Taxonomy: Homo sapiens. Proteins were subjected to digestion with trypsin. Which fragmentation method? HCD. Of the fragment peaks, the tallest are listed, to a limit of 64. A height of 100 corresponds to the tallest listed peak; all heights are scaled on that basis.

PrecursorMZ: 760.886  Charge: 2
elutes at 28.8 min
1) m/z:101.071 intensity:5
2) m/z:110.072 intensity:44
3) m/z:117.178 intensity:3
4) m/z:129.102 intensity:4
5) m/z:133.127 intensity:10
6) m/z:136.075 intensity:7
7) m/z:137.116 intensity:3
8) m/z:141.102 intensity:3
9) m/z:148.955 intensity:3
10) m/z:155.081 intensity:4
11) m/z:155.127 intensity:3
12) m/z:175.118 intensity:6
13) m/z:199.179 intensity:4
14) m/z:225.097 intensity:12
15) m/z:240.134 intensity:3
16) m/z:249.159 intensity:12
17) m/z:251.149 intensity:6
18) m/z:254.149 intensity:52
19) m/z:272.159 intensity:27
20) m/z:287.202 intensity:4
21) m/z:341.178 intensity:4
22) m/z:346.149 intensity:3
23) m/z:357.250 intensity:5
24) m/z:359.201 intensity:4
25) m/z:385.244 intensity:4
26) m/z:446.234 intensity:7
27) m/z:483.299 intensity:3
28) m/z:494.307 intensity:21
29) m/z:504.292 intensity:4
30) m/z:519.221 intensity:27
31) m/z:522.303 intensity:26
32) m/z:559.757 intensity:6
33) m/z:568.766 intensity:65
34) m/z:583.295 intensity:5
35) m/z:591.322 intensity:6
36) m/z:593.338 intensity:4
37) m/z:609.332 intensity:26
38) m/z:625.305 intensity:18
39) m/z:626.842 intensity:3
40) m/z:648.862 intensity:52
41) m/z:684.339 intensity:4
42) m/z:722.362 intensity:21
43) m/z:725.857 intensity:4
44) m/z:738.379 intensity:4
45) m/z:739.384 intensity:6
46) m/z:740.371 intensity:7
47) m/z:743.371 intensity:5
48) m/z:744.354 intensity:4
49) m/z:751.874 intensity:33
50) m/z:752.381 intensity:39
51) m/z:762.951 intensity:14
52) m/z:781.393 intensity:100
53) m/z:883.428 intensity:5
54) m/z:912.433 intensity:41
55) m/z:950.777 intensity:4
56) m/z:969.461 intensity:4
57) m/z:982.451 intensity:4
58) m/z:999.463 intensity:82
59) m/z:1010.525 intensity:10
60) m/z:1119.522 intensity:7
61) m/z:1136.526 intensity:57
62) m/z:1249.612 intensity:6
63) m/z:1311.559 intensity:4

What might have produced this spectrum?
ASLLHSMPTHSSPR
Probability: 99%
Other possibilities: none in contention

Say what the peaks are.
immonium H at 110.072, y1 at 175.118, int(HS) at 225.097, int(LH) at 251.149, b3-18 at 254.149, b3 at 272.159, a4 at 357.250, y3 at 359.201, b4 at 385.244, y4 at 446.234, a5 at 494.307, b5-18 at 504.292, b5 at 522.303, y10-18^2 at 559.757, y10^2 at 568.766, y5 at 583.295, b6-18 at 591.322, b6 at 609.332, b12^2 at 625.305, y6 at 684.339, b7-18 at 722.362, b7 at 740.371, precursor-18^2 at 751.874, precursor-18^2 isotope at 752.381, y7 at 781.393, y8 at 912.433, y9-17 at 982.451, y9 at 999.463, y10 at 1136.526, b12 at 1249.612

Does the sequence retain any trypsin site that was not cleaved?
Count: 0.

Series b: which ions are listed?
b3, b4, b5, b6, b7 and b12.

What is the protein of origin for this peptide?
CLIP-associating protein 2 (CLASP2, O75122), residues 1002 to 1015.